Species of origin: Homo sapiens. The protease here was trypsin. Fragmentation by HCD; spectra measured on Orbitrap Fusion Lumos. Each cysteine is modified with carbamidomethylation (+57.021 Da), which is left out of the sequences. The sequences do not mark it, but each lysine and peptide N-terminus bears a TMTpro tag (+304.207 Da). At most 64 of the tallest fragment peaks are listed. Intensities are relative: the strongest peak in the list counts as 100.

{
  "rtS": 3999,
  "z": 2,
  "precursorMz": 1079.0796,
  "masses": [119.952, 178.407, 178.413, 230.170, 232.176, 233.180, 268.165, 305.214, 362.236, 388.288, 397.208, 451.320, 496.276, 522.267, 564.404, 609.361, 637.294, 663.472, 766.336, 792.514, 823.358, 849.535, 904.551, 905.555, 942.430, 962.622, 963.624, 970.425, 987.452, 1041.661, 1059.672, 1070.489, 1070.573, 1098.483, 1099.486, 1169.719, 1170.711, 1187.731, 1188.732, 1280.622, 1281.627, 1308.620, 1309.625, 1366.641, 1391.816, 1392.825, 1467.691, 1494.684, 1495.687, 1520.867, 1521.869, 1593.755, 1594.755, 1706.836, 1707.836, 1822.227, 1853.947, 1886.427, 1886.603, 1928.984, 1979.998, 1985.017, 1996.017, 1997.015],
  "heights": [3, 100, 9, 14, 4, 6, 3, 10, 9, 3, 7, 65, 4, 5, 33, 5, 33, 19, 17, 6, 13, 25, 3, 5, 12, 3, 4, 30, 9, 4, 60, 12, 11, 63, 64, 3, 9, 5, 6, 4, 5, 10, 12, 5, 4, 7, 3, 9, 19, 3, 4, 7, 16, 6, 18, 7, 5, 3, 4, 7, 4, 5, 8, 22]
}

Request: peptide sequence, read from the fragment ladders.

The neutral mass is 2156.145 Da for the 2+ precursor at m/z 1079.0796.

Stepping through the y ions from the C-terminus, beginning from water plus a proton (19.018):
y1 451.320: +432.302 = K(+304.21)
y2 564.404: +113.084 = L/I
y3 663.472: +99.068 = V
y4 792.514: +129.042 = E
y5 849.535: +57.021 = G
y6 962.622: +113.087 = L/I
y7 1059.672: +97.050 = P
y8 1187.731: +128.059 = Q
y10 1391.816: +204.085 = perhaps F + G (order unknown)
y11 1520.867: +129.051 = E
MH+ minus the last y ion: 636.28 = a gap that this step does not resolve

Series: b; read from: N-terminus; start: a proton (1.007):
b1 362.236: +361.229 = G with the terminal +304.21
b2 522.267: +160.031 = C(+57.02)
b3 637.294: +115.027 = D
b4 766.336: +129.042 = E
b5 823.358: +57.022 = G
b6 970.425: +147.067 = F
b7 1098.483: +128.058 = Q
b9 1308.620: +210.137 = perhaps L/I + P (order unknown)
b 1494.684: +186.064 = perhaps W, or A + D, or E + G (order unknown)
b 1593.755: +99.071 = V
b 1706.836: +113.081 = L/I
From the final b ion to the whole peptide (MH+ minus water): 432.31 = K(+304.21)

Spectrum assigned to GCDEGFQPLGEVIK (calc. 2156.143 Da). Note that the steps do not separate L from I.

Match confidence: almost certain, 99%
Identified fragments:
451.320,y1
1099.486,b7 M+1
1098.483,b7
1059.672,y7
637.294,b3
564.404,y2
970.425,b6
849.535,y5
663.472,y3
766.336,b4
823.358,b5
942.430,a6
1309.625,b9 M+1
1070.489,a7
1070.573,precursor-NH3^2
1308.620,b9
305.214,whole tag
1494.684,b11
1170.711,y8-NH3
362.236,b1
1593.755,b12
397.208,int(PLGE)
1188.732,y8 M+1
792.514,y4
1706.836,b13
522.267,b2
1281.627,a9 M+1
1187.731,y8
609.361,int(PLGEVI)
1041.661,y7-H2O
1521.869,y11 M+1
496.276,int(PLGEV)
1391.816,y10
1280.622,a9
963.624,y6 M+1
1520.867,y11
962.622,y6
1169.719,y8-H2O
268.165,int(PLG)